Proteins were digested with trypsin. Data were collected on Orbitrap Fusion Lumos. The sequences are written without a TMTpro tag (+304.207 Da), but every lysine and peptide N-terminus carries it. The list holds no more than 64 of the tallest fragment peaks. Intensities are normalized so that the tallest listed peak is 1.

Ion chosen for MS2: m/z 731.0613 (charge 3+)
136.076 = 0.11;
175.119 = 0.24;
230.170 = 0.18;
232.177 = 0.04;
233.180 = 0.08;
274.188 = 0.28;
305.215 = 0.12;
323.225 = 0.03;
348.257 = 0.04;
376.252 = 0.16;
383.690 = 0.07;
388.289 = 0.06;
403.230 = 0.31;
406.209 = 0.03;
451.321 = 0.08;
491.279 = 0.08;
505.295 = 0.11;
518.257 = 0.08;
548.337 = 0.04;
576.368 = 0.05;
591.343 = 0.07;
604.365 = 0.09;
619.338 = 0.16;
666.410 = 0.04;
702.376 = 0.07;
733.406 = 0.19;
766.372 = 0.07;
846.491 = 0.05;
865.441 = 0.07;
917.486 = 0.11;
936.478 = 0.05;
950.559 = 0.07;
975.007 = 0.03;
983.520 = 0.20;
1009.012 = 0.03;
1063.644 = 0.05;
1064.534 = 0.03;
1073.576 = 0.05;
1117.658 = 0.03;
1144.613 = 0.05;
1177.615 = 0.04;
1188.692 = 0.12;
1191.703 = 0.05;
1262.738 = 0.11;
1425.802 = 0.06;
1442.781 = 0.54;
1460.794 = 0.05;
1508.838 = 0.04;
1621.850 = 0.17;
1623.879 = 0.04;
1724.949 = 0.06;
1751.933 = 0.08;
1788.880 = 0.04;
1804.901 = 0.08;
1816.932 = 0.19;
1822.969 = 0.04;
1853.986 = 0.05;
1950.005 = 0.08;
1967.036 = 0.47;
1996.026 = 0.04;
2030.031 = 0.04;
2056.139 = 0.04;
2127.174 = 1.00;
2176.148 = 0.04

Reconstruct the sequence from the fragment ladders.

The precursor ion (m/z 731.0613, charge 3+) has a neutral mass of 2190.162 Da.

y ladder from the C-terminus, baseline water + proton = 19.018:
y1 175.119: +156.101 = R
y2 274.188: +99.069 = V
y3 403.230: +129.042 = E
y4 518.257: +115.027 = D
y5 950.559: +432.302 = K(+304.21)
y6 1063.644: +113.085 = L/I
y7 1191.703: +128.059 = Q
y8 1262.738: +71.035 = A
y9 1425.802: +163.064 = Y
What is left from the last y ion to MH+: 765.37 = residues not identified by this step

Start at 1.007 (a proton) and follow the b series from the N-terminus:
b1 376.252: +375.245 = A with the terminal +304.21
b2 505.295: +129.043 = E
b3 619.338: +114.043 = N
b4 766.372: +147.034 = M(+15.99)

Peptide match AENM[Oxidation]YAQIKDEVR; calc. mass 2190.160 Da. Caveat: nothing in these steps tells L from I.

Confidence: firm
Peaks accounted for: 136.076 imm Y | 175.119 y1 | 274.188 y2 | 305.215 cleaved tag | 348.257 a1 | 376.252 b1 | 403.230 y3 | 505.295 b2 | 518.257 y4 | 591.343 a3 | 619.338 b3 | 702.376 b4-CH4SO | 766.372 b4 | 865.441 b5-CH4SO | 936.478 b6-CH4SO | 950.559 y5 | 1063.644 y6 | 1064.534 b7-CH4SO | 1177.615 b8-CH4SO | 1191.703 y7 | 1262.738 y8 | 1425.802 y9 | 1508.838 y10-CH4SO | 1724.949 b10-CH4SO | 1751.933 y12-CH4SO | 1853.986 b11-CH4SO